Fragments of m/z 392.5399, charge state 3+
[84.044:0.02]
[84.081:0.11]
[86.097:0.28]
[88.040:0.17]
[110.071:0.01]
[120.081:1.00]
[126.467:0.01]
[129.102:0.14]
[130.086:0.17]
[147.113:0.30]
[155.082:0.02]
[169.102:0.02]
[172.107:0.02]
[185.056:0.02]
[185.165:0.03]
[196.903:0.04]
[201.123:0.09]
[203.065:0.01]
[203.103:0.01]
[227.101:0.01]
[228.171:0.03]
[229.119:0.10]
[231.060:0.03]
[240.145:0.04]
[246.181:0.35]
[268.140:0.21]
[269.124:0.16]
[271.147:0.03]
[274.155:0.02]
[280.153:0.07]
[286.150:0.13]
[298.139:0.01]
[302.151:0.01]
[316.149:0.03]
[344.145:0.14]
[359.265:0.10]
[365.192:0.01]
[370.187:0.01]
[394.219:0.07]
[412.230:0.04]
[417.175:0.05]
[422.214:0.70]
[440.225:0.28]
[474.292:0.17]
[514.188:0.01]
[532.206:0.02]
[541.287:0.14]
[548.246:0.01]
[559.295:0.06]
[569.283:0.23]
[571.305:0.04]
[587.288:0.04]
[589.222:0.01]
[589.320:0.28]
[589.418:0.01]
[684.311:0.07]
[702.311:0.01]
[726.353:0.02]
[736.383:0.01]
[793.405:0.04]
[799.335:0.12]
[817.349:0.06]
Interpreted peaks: y1 at 147.113 | y2 at 246.181 | y3 at 359.265 | y4 at 474.292 | y5 at 589.320 | y6 at 736.383 | y7 at 793.405 | b2 at 286.150 | b4 at 440.225 | b5 at 587.288 | b6 at 702.311 | b7 at 817.349 | y1-H2O at 129.102 | y1-NH3 at 130.086 | y2-H2O at 228.171 | y5-H2O at 571.305 | b2-H2O at 268.140 | b2-NH3 at 269.124 | b3-H2O at 365.192 | b4-H2O at 422.214 | b5-H2O at 569.283 | b6-H2O at 684.311 | b7-H2O at 799.335 | a4 at 412.230 | a5 at 559.295 | int PG at 155.082 | int DI-CO at 201.123 | int DD-CO at 203.065 | int DI at 229.119 | int DD at 231.060 | int PGF at 302.151 | int DDI at 344.145 | int PGFD at 417.175 | int PGFDD at 532.206 | imm(E-H2O) at 84.044 | imm(K-NH3) at 84.081 | imm(L/I) at 86.097 | imm(D) at 88.040 | imm(F) at 120.081
Peptide: ERPGFDDIVK [very high]
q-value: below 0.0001; Protein match: AAA+ ATPase domain-containing protein (SMACR_09086, A0A8S8ZFV6); Order not fixed by the main ion series: E1-R2

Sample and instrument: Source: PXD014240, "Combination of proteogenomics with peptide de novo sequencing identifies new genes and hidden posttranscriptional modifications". The analysed material came from Sordaria macrospora. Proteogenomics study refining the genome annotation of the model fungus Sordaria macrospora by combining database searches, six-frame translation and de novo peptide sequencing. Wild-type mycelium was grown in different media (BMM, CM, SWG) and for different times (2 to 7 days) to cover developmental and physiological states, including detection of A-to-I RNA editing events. Experimental condition: strain: R19027 (wild type); genotype: wild type; genome: PRJNA391581; material: mycelium; time: 7 days; medium: BMM liquid medium; method: trypsin digestion, pH 8. The peptides result from digestion with trypsin.